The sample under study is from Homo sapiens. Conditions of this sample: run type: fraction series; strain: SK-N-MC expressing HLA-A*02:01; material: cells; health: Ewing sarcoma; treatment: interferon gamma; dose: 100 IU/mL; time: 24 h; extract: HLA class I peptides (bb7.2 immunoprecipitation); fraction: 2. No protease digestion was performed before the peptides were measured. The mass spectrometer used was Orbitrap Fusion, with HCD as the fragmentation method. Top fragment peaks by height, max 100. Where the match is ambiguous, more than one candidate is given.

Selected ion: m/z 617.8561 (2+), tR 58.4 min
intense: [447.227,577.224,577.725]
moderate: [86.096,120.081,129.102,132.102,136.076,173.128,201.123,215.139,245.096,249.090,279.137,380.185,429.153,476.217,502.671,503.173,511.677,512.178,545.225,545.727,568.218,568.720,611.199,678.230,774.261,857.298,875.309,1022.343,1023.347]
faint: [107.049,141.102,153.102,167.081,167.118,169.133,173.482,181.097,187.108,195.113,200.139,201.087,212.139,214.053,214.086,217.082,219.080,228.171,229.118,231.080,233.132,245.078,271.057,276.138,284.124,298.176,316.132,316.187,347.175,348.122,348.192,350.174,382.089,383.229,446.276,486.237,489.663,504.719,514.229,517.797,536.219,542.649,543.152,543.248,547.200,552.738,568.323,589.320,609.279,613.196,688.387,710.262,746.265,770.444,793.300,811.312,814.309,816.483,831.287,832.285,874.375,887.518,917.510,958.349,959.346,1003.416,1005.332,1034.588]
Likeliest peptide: SLFAKVKVDEV, 90%
Theoretical neutral mass: 1233.6969 Da
Precursor error: +0.6 ppm
Bonds covered: 5 of 10
Protein match: Hemoglobin fetal subunit beta (P02081)
Residues: 12-22
Taxon: Bos taurus
Residues whose order the peaks leave open: S1-L2, K7-V11
Explained peaks:
  173.13 a2
  120.08 immonium F
  86.10 immonium L/I
  201.12 b2
  1034.59 y9
  887.52 y8
  517.80 y9++
  816.48 y7
  589.32 y5
  348.19 b3
  688.39 y6
  229.12 y2-H2O